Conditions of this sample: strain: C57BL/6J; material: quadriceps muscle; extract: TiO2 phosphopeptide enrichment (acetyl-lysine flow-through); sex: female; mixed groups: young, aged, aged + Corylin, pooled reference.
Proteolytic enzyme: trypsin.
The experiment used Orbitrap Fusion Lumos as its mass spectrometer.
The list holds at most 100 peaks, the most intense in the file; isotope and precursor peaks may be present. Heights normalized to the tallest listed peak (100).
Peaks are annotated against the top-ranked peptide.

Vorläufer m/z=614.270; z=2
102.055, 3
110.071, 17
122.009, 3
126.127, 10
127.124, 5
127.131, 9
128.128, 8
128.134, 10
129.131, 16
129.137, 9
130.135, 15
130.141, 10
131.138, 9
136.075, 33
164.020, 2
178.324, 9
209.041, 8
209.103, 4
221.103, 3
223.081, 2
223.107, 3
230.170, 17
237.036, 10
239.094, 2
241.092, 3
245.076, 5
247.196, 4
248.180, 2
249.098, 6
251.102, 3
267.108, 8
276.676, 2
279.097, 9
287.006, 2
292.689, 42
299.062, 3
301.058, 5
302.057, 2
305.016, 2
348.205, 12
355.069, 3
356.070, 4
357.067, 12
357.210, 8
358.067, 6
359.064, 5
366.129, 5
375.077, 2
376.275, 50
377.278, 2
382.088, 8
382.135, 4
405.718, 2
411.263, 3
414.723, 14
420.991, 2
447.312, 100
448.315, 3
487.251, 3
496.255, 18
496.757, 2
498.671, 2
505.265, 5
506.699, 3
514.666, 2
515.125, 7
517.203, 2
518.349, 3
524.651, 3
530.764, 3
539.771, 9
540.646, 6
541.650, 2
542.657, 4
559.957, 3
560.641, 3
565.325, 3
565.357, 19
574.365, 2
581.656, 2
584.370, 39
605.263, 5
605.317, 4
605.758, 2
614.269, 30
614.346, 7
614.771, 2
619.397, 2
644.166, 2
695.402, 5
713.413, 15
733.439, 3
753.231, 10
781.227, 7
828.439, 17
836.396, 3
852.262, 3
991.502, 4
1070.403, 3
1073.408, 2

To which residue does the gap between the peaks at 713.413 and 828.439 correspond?
The distance between the peaks is 115.026, which fits the residue mass of aspartate (D), 115.027.

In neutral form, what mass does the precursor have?
By the relation M = (m/z − 1.00728) × 2, M is 1226.525 Da.

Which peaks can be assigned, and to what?
376.275: y1
447.312: y2
584.370: y3
713.413: y4
357.210: y4^2+
828.439: y5
414.723: y5^2+
991.502: y6
496.255: y6^2+
539.771: y7^2+
237.036: b2
515.125: b4
644.166: b5
781.227: b6
852.262: b7
695.402: y4-H2O
348.205: y4-H2O^2+
405.718: y5-H2O^2+
487.251: y6-H2O^2+
530.764: y7-H2O^2+
382.088: b3-H2O
122.009: a1
209.041: a2
753.231: a6
605.263: parent-H2O^2+
614.269: parent^2+
209.103: internal-HA
223.107: internal-SY-CO
245.076: internal-DE
249.098: internal-EH-H2O
251.102: internal-SY
267.108: internal-EH
279.097: internal-YD
366.129: internal-SYD
382.135: internal-DEH
102.055: immonium E
110.071: immonium H
136.075: immonium Y
230.170: tag ion
126.127: tag reporter
127.124: tag reporter
127.131: tag reporter
128.128: tag reporter
128.134: tag reporter
129.131: tag reporter
129.137: tag reporter
130.135: tag reporter
130.141: tag reporter
131.138: tag reporter
377.278: y1 13C
448.315: y2 13C
496.757: y6^2+ 13C
614.771: parent^2+ 13C

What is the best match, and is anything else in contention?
{"C(+45.99)SYDEHAK(+229.16)": "99%"}